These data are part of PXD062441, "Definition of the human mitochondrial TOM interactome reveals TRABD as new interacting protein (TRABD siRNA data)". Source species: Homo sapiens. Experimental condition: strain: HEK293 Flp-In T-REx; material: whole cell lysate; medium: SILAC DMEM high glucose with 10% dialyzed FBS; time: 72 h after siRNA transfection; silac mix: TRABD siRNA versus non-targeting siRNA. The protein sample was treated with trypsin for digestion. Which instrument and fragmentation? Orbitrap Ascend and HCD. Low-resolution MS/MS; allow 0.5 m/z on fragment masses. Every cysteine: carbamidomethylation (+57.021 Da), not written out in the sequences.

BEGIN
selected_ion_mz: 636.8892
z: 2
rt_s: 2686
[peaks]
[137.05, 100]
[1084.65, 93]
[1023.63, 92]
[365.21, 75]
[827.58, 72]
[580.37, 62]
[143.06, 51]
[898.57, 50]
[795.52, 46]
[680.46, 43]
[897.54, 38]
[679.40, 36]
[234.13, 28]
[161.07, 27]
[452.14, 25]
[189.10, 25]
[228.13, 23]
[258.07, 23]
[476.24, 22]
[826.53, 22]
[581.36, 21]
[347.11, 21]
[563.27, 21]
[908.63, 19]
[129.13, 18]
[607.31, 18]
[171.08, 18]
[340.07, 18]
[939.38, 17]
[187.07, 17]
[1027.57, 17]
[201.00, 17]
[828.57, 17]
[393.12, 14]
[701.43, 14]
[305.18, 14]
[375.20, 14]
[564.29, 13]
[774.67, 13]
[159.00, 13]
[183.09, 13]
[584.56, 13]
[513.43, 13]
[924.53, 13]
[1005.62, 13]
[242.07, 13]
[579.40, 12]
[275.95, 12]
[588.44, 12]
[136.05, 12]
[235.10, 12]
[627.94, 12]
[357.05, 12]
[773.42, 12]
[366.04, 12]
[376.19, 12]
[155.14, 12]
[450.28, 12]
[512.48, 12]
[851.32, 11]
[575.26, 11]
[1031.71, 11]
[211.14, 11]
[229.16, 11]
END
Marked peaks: 155.14 is y(1), 607.31 is y(5), 795.52 is y(7), 908.63 is y(8), 1023.63 is y(9), 512.48 is y(9)++, 580.37 is y(10)++, 1005.62 is b(9), 450.28 is a(4), 365.21 is y(3) or b(3), 627.94 is p-H2O++
Top hit: IK(+8.01)DLSTIEPLK(+8.01)
Match confidence: about even, 50%
Close rivals: LK(+8.01)DISTLEPLK(+8.01) (about even, 50%)